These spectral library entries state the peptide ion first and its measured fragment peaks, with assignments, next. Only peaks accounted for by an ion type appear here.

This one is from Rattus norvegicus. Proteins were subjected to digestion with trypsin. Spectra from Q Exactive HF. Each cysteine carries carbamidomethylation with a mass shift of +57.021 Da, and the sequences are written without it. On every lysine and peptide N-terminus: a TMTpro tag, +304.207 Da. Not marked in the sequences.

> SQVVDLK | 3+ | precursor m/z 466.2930
[187.1077,2%] "internal VD-CO"
[215.1027,6%] "internal VD"
[282.7057,2%] "y2 2+"
[305.2146,10%] "whole tag"
[314.1712,1%] "internal VVD"
[364.2518,1%] "a1"
[392.2467,15%] "b1"
[451.3201,68%] "y1"
[492.3104,10%] "a2"
[502.2947,15%] "b2-H2O"
[520.3053,100%] "b2"
[564.4042,27%] "y2"
[591.3789,19%] "a3"
[602.3467,3%] "b3-NH3"
[619.3737,71%] "b3"
[661.4208,5%] "y3-H2O"
[679.4313,45%] "y3"
[701.4173,2%] "b4-NH3"
[718.4422,5%] "b4"
[760.4911,2%] "y4-H2O"
[778.4999,8%] "y4"
[833.4689,21%] "b5"
Estimated probability: 99%

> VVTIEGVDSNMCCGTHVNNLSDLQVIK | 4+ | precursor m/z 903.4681
[110.0713,9%] "H immonium"
[157.0973,2%] "internal GV"
[183.1131,2%] "internal VT-H2O"
[200.1396,4%] "internal NL-CO"
[201.1236,5%] "internal VT"
[203.0665,3%] "internal DS"
[228.1346,4%] "internal NL"
[229.1187,3%] "internal DL"
[242.1502,5%] "internal LQ"
[305.2148,8%] "whole tag"
[316.1505,3%] "internal LSD"
[376.2882,3%] "a1"
[401.1674,3%] "internal EGVD"
[404.2834,14%] "b1"
[451.3205,71%] "y1"
[503.3521,13%] "b2"
[564.4048,100%] "y2"
[586.3895,8%] "b3-H2O"
[604.3998,25%] "b3"
[663.4735,42%] "y3"
[699.4738,12%] "b4-H2O"
[717.4844,30%] "b4"
[773.5212,6%] "y4-H2O"
[774.5049,8%] "y4-NH3"
[791.5318,16%] "y4"
[846.5268,34%] "b5"
[1002.6175,27%] "b7"
[1106.6785,3%] "y7"
[1117.6447,15%] "b8"
[1204.6808,7%] "b9"
[1300.7050,3%] "b10-H2O"
[1318.7202,5%] "b10"
[1449.7612,17%] "b11"
[2036.9565,5%] "a16"
[2046.9291,5%] "b16-H2O"
[2064.9480,12%] "b16"
[2136.0222,2%] "a17"
[2164.0171,13%] "b17"
[2261.0291,2%] "b18-NH3"
[2278.0603,15%] "b18"
[2364.1106,3%] "a19"
[2375.0820,8%] "b19-NH3"
[2392.1021,29%] "b19"
[2477.1960,5%] "y19-NH3"
[2488.1660,4%] "b20-NH3"
[2505.1875,20%] "b20"
[2574.1980,6%] "b21-H2O"
[2592.2202,7%] "b21"
[2609.2473,2%] "y20"
[2689.2339,12%] "b22-H2O"
[2707.2478,50%] "b22"
[2803.2986,3%] "b23-NH3"
[2820.3311,12%] "b23"
[2948.3901,6%] "b24"
Estimated probability: 99%

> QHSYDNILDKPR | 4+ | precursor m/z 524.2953
[110.0713,96%] "H immonium"
[136.0758,27%] "Y immonium"
[175.1191,13%] "y1"
[305.2148,49%] "whole tag"
[405.2787,9%] "a1"
[433.2734,100%] "b1"
[542.3367,19%] "a2"
[570.3319,17%] "b2"
[629.3698,4%] "a3"
[639.3545,7%] "b3-H2O"
[657.3638,12%] "b3"
[704.4741,12%] "y3"
[935.4554,9%] "b5"
[1049.4979,10%] "b6"
[1159.7120,19%] "y7"
[1274.7397,14%] "y8"
[1437.8092,9%] "y9"
[1524.8369,16%] "y10"
[1661.8922,7%] "y11"
Estimated probability: 99%